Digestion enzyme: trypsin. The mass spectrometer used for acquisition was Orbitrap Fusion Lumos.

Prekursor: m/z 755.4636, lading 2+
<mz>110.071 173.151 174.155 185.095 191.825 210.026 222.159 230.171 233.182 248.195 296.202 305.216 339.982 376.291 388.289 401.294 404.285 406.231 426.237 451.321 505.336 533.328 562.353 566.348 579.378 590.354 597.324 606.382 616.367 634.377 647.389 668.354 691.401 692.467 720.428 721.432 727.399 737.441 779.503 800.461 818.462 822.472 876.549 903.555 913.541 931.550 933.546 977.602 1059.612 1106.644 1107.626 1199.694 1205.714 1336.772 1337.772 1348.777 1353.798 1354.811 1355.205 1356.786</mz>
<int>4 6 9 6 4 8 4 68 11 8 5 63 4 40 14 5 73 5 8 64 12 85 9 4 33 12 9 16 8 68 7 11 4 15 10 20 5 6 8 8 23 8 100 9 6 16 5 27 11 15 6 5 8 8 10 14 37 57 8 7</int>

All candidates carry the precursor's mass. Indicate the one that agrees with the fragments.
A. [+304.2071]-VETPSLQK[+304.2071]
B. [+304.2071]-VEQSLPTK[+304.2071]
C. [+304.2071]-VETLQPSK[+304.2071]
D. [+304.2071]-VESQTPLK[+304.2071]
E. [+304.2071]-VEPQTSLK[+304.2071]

Answer: A, [+304.2071]-VETPSLQK[+304.2071].

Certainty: confident
Peak annotations: y5 at 876.549, b2 at 533.328, b1 at 404.285, b3 at 634.377, y1 at 451.321, whole tag at 305.216, a1 at 376.291, y2 at 579.378, y6 at 977.602, b5 at 818.462, a3 at 606.382, b6 at 931.550, y7 at 1106.644, y3 at 692.467, a2 at 505.336, b7 at 1059.612, a6 at 903.555, y2-NH3 at 562.353, y4 at 779.503, internal PSLQ at 426.237, b3-H2O at 616.367, b6-H2O at 913.541, internal PS at 185.095